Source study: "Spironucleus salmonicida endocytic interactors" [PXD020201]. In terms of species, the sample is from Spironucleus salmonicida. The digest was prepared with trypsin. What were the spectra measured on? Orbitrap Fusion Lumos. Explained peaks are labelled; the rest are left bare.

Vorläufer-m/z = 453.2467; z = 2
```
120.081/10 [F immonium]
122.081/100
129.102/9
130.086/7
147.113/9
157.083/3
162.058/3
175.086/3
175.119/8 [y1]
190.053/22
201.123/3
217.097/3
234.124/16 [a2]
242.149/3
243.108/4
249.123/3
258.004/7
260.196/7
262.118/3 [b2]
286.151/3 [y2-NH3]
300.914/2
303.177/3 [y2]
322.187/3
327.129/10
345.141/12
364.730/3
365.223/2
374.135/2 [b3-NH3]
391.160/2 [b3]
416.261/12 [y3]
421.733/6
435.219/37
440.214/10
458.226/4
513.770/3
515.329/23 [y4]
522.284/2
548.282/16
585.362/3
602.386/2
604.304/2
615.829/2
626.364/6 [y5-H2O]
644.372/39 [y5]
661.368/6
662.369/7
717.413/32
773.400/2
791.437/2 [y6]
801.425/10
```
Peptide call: NFEVIQR - 0.99
Chemical formula: C40H64N12O12 | Precursor error: +2.4 ppm | Share of listed intensity explained: 26% | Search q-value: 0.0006 | Protein match: Dynein heavy chain (SS50377_15593, V6LJN2) | Protein positions: 1208-1214 | Species: Spironucleus salmonicida | Neutral mass: 904.479 Da | Order taken from the database: none